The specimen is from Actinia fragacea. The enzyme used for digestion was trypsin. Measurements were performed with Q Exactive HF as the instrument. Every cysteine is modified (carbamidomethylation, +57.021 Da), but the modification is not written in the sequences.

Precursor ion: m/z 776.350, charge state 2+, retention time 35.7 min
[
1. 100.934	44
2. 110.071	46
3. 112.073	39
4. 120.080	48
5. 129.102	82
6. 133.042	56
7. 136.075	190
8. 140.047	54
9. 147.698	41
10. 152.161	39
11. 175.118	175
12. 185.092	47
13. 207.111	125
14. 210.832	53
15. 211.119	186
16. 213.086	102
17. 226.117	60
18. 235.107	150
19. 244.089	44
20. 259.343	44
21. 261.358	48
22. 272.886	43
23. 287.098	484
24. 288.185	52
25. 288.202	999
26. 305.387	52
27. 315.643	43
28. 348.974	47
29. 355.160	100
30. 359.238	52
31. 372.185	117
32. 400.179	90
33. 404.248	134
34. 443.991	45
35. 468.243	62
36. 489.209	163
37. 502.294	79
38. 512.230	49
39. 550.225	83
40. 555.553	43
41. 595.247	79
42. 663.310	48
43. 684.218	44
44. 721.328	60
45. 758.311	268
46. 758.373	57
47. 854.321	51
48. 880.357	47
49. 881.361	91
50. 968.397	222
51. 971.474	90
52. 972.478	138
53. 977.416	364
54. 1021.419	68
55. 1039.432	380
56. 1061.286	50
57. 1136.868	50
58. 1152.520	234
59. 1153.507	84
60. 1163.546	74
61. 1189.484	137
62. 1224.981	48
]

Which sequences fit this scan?
DGNILASCSDDGTVK
ID confidence: 99%

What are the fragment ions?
[(287.10, "b3"), (1039.43, "y10"), (1152.52, "y11"), (968.40, "y9"), (404.25, "y4"), (372.19, "a4"), (881.36, "y8"), (400.18, "b4"), (129.10, "y1-H2O"), (1021.42, "y10-H2O"), (721.33, "y7"), (133.04, "imm C(cam)")]

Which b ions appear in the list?
b3 and b4.